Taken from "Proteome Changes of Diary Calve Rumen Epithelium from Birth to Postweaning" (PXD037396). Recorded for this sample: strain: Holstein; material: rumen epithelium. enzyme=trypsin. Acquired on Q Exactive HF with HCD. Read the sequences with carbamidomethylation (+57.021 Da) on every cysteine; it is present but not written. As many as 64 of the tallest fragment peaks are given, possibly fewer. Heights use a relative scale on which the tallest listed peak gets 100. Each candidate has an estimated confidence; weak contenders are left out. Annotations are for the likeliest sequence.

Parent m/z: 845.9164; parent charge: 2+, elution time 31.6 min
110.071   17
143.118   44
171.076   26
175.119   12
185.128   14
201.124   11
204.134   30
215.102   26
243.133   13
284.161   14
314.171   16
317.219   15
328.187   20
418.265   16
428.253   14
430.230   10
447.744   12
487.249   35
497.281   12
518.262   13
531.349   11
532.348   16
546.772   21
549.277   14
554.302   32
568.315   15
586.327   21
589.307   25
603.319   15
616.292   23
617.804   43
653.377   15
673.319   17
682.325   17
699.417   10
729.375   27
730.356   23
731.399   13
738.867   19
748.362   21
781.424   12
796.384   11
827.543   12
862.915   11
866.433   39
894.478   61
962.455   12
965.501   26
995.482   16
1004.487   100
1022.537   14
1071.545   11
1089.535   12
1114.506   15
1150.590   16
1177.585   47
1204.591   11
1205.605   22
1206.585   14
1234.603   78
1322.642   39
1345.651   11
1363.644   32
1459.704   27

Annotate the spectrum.
y12+ 1234.60
y11+ 1177.59
y12++ 617.80
y8+ 866.43
y5+ 487.25
y13+ 1363.64
y2+ 204.13
y7+ 729.38
y14-NH3+ 1459.70
b2+ 215.10
y9+ 965.50
y6+ 616.29
y14-NH3++ 730.36
b3+ 328.19
y14++ 738.87
y13++ 682.33
imm. H 110.07
y13-H2O++ 673.32
internal IE 243.13
b9+ 962.46
y15++ 796.38
b11+ 1204.59
y4+ 430.23

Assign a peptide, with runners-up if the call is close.
VDIEGPDVHLEGPEGK - 99%